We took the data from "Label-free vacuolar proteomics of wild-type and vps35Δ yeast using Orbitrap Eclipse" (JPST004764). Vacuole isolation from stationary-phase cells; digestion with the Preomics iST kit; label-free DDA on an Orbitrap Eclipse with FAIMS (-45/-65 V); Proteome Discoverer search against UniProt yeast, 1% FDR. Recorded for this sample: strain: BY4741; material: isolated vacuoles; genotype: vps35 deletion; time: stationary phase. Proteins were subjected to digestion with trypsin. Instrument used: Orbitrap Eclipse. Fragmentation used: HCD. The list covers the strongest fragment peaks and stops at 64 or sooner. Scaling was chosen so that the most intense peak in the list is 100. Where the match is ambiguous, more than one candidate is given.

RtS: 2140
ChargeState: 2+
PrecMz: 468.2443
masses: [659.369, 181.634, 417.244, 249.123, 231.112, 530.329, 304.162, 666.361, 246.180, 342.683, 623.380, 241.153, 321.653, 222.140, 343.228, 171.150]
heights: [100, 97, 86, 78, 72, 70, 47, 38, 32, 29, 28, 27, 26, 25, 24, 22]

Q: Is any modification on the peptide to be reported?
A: No, there is none to report.

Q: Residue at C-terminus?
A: R, that is, arginine.

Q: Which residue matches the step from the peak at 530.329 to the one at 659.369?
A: The residue mass of glutamate (E) is 129.043, which matches the gap of 129.040.

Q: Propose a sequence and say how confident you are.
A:
1) EFEILER 0.99

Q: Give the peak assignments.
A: a2 at 249.123, y2 at 304.162, y3 at 417.244, y4 at 530.329, y5 at 659.369

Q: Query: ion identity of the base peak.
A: The signal at m/z 659.369 is annotated y5: the last 5 residues (EILER), charge 1+.

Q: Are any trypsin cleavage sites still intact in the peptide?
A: No missed cleavages.